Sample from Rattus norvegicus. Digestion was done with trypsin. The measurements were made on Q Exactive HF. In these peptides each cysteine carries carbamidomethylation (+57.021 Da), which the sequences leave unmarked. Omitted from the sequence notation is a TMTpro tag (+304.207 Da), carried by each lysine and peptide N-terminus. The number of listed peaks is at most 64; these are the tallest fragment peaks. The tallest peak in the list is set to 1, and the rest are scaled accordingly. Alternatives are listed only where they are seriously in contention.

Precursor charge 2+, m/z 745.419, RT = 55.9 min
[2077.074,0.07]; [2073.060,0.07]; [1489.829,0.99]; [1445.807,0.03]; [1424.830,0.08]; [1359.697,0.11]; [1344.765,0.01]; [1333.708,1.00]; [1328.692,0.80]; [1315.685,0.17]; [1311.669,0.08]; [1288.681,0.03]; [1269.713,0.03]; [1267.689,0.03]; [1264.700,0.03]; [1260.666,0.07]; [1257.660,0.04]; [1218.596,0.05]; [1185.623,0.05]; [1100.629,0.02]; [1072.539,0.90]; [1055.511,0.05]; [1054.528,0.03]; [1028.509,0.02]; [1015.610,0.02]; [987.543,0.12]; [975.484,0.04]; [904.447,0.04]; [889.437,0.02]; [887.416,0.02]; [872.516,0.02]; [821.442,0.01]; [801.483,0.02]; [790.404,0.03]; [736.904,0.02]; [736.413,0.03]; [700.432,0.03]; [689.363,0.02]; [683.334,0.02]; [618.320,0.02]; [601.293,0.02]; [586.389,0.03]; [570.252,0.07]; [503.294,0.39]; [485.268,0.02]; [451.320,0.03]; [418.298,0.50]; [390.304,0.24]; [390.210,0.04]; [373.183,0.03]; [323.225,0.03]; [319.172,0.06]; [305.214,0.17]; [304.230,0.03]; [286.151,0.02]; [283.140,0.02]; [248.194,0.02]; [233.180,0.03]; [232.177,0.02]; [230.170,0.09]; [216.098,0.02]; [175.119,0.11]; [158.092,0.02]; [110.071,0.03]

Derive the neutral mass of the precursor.
Subtract 1.00728 from the m/z and multiply the result by 2: 1488.823 Da.

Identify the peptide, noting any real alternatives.
* LPANTADISQR, 0.99

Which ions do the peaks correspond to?
y1-NH3 = 158.092; y1 = 175.119; internal PAN = 283.140; y2-NH3 = 286.151; cleaved tag = 305.214; y3-NH3 = 373.183; y3 = 390.210; a1 = 390.304; b1 = 418.298; y4 = 503.294; internal PANTAD = 570.252; b3 = 586.389; y5-NH3 = 601.293; y5 = 618.320; y6 = 689.363; b4 = 700.432; parent-H2O++ = 736.413; parent-NH3++ = 736.904; y7 = 790.404; b5 = 801.483; b6 = 872.516; y8-NH3 = 887.416; y8 = 904.447; y9 = 975.484; b7 = 987.543; y10-H2O = 1054.528; y10-NH3 = 1055.511; y10 = 1072.539; b8 = 1100.629; parent = 1489.829